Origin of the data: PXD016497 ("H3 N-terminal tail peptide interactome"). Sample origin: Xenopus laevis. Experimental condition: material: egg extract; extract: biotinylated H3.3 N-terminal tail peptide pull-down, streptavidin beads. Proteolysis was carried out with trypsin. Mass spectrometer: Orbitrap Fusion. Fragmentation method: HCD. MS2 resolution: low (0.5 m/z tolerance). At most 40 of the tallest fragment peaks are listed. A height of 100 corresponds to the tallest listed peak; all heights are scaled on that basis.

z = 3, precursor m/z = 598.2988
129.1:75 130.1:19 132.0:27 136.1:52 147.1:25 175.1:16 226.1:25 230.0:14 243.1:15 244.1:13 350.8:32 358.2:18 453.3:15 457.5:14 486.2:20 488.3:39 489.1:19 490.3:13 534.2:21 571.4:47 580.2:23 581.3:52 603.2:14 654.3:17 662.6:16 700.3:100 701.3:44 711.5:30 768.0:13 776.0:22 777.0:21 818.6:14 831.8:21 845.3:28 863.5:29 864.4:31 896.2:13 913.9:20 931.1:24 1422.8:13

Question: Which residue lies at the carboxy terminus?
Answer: It is arginine (R).

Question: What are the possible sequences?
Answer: NQENNTTKYPDIISR (confidence 99%)

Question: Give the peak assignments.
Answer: 175.1 is y1 | 132.0 is y2(2+) | 488.3 is y4 | 603.2 is y5 | 700.3 is y6 | 350.8 is y6(2+) | 863.5 is y7 | 654.3 is y11(2+) | 711.5 is y12(2+) | 776.0 is y13(2+) | 243.1 is b2 | 486.2 is b4 | 358.2 is y3-NH3 | 226.1 is b2-NH3 | 136.1 is imm(Y)